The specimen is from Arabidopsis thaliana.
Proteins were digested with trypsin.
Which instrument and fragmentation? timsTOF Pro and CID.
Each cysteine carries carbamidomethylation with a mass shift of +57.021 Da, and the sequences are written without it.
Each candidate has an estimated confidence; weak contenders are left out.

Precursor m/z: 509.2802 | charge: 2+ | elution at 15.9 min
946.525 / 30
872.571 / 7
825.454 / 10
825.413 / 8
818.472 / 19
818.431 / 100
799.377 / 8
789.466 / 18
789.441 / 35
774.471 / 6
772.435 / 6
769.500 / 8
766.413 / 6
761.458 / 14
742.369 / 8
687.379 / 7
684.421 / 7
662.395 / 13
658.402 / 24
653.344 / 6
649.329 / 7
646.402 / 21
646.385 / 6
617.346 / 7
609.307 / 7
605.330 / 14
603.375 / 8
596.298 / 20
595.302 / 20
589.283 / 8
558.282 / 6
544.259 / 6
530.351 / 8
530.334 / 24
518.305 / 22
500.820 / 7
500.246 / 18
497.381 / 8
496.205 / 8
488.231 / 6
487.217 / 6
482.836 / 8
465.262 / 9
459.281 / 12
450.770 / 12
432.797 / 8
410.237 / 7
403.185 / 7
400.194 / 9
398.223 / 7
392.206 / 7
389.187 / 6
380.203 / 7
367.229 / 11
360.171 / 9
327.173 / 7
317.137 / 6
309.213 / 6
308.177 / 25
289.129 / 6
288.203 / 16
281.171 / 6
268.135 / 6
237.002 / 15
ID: AKCQIELR
Confidence: 0.95
Explained intensity: 27% | Backbone bonds with an ion: 5 of 7 | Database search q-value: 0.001 | Neutral mass: 1016.546 Da | Residues the ladder does not order: I5-E6, L7-R8
Annotation:
818.431,y6
946.525,y7
530.334,y4
658.402,y5
288.203,y2
360.171,b3
825.413,b7-18
488.231,b4